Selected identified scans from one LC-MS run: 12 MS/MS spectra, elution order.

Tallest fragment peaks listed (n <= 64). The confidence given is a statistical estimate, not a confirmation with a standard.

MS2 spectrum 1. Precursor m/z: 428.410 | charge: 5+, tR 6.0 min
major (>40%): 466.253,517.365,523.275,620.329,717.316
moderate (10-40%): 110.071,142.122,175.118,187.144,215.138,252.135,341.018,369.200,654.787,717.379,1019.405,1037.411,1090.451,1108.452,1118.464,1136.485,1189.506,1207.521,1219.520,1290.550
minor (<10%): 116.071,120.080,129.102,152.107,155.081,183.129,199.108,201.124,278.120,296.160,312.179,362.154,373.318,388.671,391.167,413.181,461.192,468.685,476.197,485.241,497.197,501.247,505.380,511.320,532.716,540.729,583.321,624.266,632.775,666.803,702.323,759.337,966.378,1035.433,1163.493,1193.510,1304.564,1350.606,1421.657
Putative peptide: LTVASHEEMHNTAPPGPGHR (prob. 90%)
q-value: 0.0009
Neutral mass: 2137.014 Da
Peak assignments:
mz,ion
175.118,y1 +R
312.179,y2 +H
369.200,y3 +G
466.253,y4 +P
523.275,y5 +G
620.329,y6 +P
717.379,y7 +P
215.138,b2 +LT
1350.606,b12
1421.657,b13 +A
666.803,b12-H2O++
702.323,b13-H2O++
187.144,a2
155.081,int. PG
201.124,int. TV
252.135,int. PPG
110.071,immonium H

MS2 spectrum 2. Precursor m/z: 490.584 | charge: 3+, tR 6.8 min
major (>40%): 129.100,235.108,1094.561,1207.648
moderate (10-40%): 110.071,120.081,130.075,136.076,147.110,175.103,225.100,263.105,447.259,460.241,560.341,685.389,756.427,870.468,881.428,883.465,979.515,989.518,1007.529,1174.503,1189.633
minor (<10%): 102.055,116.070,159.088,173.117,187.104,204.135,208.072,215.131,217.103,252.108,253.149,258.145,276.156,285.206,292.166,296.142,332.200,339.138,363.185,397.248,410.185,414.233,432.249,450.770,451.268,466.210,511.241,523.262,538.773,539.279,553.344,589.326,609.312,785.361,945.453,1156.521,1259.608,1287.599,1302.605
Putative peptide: DFLSHNAPKPSEK (prob. 99%)
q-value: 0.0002
Neutral mass: 1468.730 Da
Peak assignments:
mz,ion
276.156,y2 +EK
363.185,y3 +S
460.241,y4 +P
685.389,y6 +PK
756.427,y7 +A
870.468,y8 +N
1007.529,y9 +H
1094.561,y10 +S
1207.648,y11 +L
263.105,b2 +DF
785.361,b7
258.145,y2-H2O
989.518,y9-H2O
538.773,y10-H2O++
1189.633,y11-H2O
235.108,a2
225.100,int. SH
252.108,int. HN
102.055,immonium E
110.071,immonium H
120.081,immonium F

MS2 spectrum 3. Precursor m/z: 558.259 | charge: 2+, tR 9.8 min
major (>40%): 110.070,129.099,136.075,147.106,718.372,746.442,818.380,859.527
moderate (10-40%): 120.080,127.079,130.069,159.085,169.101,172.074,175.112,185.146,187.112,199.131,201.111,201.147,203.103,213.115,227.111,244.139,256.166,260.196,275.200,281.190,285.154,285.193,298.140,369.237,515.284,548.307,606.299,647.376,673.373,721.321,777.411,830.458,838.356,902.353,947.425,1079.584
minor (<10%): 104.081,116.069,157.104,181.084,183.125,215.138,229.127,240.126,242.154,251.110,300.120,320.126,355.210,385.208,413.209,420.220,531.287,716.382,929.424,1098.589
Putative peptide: APEPDWSSAR (prob. 90%)
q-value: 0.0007
Neutral mass: 1114.503 Da
Peak assignments:
mz,ion
420.220,y4
606.299,y5 +W
721.321,y6 +D
818.380,y7 +P
947.425,y8 +E
298.140,b3 +APE
229.127,y2-NH3

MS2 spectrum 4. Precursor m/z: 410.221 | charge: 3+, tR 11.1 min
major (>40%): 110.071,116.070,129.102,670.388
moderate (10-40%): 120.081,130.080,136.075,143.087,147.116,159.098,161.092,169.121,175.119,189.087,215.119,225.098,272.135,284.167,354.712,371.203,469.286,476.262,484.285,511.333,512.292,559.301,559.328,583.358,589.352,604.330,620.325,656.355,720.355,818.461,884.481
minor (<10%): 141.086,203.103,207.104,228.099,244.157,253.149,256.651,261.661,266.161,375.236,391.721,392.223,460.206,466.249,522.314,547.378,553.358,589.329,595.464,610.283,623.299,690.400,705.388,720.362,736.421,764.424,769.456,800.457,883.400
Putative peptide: STGVDVSVISHK (prob. 99%)
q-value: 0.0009
Neutral mass: 1227.641 Da
Peak assignments:
mz,ion
371.203,y3 +SHK
484.285,y4 +I
583.358,y5 +V
670.388,y6 +S
769.456,y7 +V
884.481,y8 +D
189.087,b2 +ST
460.206,b5 +GVD
129.102,y1-H2O
266.161,y2-H2O
228.099,b3-H2O
161.092,a2
110.071,immonium H

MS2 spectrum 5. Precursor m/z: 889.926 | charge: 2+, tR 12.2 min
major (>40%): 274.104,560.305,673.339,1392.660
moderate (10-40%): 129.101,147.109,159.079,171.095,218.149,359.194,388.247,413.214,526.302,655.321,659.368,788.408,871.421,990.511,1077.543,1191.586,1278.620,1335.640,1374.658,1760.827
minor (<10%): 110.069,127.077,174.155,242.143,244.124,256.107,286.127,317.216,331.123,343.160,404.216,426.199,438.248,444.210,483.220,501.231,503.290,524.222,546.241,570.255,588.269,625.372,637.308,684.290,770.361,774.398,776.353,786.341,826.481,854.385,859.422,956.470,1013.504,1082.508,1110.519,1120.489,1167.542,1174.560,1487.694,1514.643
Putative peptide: TGDLGGSNSTTEVGDAVAK (prob. 99%)
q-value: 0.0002
Neutral mass: 1777.837 Da
Peak assignments:
mz,ion
218.149,y2 +AK
317.216,y3 +V
560.305,y6 +GDA
659.368,y7 +V
788.408,y8 +E
990.511,y10 +TT
1077.543,y11 +S
1191.586,y12 +N
1278.620,y13 +S
1335.640,y14 +G
1392.660,y15 +G
159.079,b2 +TG
274.104,b3 +D
444.210,b5 +LG
501.231,b6 +G
588.269,b7 +S
129.101,y1-H2O
1174.560,y12-NH3
1374.658,y15-H2O
426.199,b5-H2O
483.220,b6-H2O
570.255,b7-H2O
684.290,b8-H2O
343.160,int. GDLG

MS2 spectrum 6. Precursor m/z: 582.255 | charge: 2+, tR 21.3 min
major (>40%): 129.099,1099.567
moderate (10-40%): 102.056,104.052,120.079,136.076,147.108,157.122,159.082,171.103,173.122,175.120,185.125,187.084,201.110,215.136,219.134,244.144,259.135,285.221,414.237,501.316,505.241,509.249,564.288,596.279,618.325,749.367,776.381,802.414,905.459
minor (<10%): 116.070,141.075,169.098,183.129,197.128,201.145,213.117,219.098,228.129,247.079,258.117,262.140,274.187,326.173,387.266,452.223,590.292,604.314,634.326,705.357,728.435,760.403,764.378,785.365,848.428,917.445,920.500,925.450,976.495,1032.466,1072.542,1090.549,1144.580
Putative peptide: MDDPTVGWDK (prob. 90%)
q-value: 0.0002
Neutral mass: 1162.495 Da
Peak assignments:
mz,ion
262.140,y2 +DK
505.241,y4 +GW
604.314,y5 +V
705.357,y6 +T
802.414,y7 +P
917.445,y8 +D
1032.466,y9 +D
247.079,b2 +MD
104.052,immonium M

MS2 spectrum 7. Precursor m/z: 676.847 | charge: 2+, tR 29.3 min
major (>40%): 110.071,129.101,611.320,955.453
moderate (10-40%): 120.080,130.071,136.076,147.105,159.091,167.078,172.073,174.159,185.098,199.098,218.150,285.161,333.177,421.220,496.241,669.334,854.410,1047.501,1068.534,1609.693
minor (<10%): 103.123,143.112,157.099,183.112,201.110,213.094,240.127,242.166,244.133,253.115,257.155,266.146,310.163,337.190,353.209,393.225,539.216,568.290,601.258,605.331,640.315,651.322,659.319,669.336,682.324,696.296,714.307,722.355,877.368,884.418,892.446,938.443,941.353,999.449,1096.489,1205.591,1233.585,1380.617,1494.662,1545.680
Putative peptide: GNIITNEPGFYK (prob. 90%)
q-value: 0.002
Neutral mass: 1351.679 Da
Peak assignments:
mz,ion
611.320,y5
854.410,y7 +NE
955.453,y8 +T
1068.534,y9 +I
172.073,b2 +GN
285.161,b3 +I
129.101,y1-H2O
722.355,y6-H2O
938.443,y8-NH3
120.080,immonium F
136.076,immonium Y

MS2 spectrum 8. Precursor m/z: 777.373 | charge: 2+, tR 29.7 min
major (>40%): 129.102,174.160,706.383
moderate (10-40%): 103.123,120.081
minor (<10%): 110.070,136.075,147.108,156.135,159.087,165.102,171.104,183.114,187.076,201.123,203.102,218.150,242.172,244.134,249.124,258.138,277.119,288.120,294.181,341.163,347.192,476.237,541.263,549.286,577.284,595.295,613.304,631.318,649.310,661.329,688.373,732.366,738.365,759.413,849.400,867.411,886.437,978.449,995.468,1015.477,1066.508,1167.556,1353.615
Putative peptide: SLGETAQEYVEEAK (prob. 90%)
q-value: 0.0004
Neutral mass: 1552.731 Da
Peak assignments:
mz,ion
218.150,y2 +AK
347.192,y3 +E
476.237,y4 +E
738.365,y6 +YV
867.411,y7 +E
995.468,y8 +Q
1066.508,y9 +A
1167.556,y10 +T
1353.615,y12 +GE
201.123,b2 +SL
129.102,y1-H2O
849.400,y7-H2O
978.449,y8-NH3
183.114,b2-H2O
541.263,b6-H2O
136.075,immonium Y

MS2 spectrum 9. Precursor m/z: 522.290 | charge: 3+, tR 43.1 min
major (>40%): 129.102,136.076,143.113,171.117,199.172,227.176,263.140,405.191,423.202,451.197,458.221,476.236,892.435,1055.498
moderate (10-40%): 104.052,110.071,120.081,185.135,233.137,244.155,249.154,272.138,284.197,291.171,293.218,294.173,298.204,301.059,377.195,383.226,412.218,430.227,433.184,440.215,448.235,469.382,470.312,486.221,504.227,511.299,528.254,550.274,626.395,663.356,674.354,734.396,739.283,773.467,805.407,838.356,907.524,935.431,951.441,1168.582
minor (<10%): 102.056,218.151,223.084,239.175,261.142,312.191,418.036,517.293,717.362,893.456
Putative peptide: VAIIIYSMYGHVAK (prob. 99%)
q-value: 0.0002
Neutral mass: 1563.848 Da
Peak assignments:
mz,ion
218.151,y2 +AK
511.299,y5 +GHV
674.354,y6 +Y
805.407,y7 +M
892.435,y8 +S
1055.498,y9 +Y
528.254,y9++
1168.582,y10 +I
284.197,b3 +VAI
129.102,y1-H2O
104.052,immonium M
110.071,immonium H
136.076,immonium Y

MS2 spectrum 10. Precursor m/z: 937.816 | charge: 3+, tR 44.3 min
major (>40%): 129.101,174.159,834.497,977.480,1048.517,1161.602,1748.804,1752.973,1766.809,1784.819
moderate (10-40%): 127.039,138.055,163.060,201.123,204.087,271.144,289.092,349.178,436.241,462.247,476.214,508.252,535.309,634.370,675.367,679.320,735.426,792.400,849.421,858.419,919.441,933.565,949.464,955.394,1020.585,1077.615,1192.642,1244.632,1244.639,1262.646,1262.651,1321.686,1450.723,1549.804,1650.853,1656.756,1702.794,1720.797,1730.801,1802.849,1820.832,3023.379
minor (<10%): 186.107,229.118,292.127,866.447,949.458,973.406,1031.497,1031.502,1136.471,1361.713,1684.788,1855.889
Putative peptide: VDGHVGNLGQAITVEEDGSVVTVVSTTK (prob. 99%)
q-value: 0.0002
Neutral mass: 2810.426 Da
Peak assignments:
mz,ion
436.241,y4
535.309,y5 +V
735.426,y7 +TV
834.497,y8 +V
933.565,y9 +V
1020.585,y10 +S
1077.615,y11 +G
1192.642,y12 +D
1321.686,y13 +E
1450.723,y14 +E
1549.804,y15 +V
1650.853,y16 +T
866.447,y26+++
508.252,b5
679.320,b7 +GN
792.400,b8 +L
849.421,b9 +G
977.480,b10 +Q
1048.517,b11 +A
1161.602,b12 +I
1262.651,b13 +T
1361.713,b14 +V
129.101,y1-H2O
1031.497,b11-NH3
1244.639,b13-H2O
201.123,int. TV
229.118,int. VE

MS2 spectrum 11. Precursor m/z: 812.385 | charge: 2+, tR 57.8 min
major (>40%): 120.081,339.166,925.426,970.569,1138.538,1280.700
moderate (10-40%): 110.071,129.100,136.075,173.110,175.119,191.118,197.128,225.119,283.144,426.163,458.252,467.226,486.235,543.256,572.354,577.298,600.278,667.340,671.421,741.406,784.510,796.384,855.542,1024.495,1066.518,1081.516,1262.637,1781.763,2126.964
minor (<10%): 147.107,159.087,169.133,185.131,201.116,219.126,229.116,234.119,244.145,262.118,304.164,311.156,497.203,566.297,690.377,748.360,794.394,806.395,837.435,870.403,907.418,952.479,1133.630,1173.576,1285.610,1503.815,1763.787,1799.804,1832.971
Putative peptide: (-17.03)-QINFGGVEETVYER (prob. 99%)
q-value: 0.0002
Neutral mass: 1622.755 Da
Peak assignments:
mz,ion
175.119,y1 +R
304.164,y2 +E
467.226,y3 +Y
566.297,y4 +V
667.340,y5 +T
796.384,y6 +E
925.426,y7 +E
1024.495,y8 +V
1081.516,y9 +G
1138.538,y10 +G
1285.610,y11 +F
339.166,b3 +(-17.03)-QIN
486.235,b4 +F
543.256,b5 +G
600.278,b6 +G
907.418,y7-H2O
748.360,y13-NH3++
197.128,a2
262.118,int. NF
120.081,immonium F
136.075,immonium Y
Another precursor seems to contribute: FADGFLIHSGQPVNDFIETATR [z=3] - y5 577.298, y6 690.377, y8 952.479, y9 1066.518, b11 1173.576, y11 1262.637

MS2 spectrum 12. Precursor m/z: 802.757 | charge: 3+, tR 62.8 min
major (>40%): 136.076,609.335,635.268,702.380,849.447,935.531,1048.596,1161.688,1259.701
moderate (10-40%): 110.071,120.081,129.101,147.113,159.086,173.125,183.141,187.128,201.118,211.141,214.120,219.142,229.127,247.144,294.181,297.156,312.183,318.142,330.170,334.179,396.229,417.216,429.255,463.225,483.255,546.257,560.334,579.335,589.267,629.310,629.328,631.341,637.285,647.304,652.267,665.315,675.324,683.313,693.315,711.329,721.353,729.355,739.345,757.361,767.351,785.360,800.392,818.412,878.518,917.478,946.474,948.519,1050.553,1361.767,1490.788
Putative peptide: VNTVSPGYVETPITVFANQELK (prob. 90%)
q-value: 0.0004
Neutral mass: 2405.249 Da
Peak assignments:
mz,ion
147.113,y1 +K
631.341,y5
702.380,y6 +A
849.447,y7 +F
948.519,y8 +V
1259.701,y11 +PIT
214.120,b2 +VN
818.412,b8
917.478,b9 +V
129.101,y1-H2O
297.156,b3-H2O
396.229,b4-H2O
483.255,b5-H2O
800.392,b8-H2O
417.216,int. PGYV
546.257,int. PGYVE
647.304,int. PGYVET
120.081,immonium F
136.076,immonium Y

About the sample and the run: The digesting enzyme was trypsin.